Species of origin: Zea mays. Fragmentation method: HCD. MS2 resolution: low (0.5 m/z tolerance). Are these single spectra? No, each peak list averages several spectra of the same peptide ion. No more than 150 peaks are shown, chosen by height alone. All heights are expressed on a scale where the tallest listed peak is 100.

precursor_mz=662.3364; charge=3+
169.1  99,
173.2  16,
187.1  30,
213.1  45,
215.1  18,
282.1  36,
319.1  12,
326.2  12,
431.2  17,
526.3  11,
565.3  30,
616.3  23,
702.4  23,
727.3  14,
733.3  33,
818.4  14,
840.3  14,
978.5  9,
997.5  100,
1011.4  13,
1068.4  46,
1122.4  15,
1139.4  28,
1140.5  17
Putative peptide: APLPDAPALAGNGNGNGSVHR (0.90)
PTMs: none | Theoretical neutral mass: 1983.9875 Da | Bonds covered: 8 of 20 | Order taken from the database: A1-P2, P4-A6, P7-A8, N12-G13, N14-R21
Peak annotations: 169.1 (b(2)), 282.1 (b(3)), 565.3 (b(6)), 733.3 (b(8)), 818.4 (a(9)), 840.3 (y(8)), 1011.4 (y(10)), 1068.4 (y(11)), 1122.4 (y(12)-NH3), 1139.4 (y(12)), 1140.5 (y(12) isotope)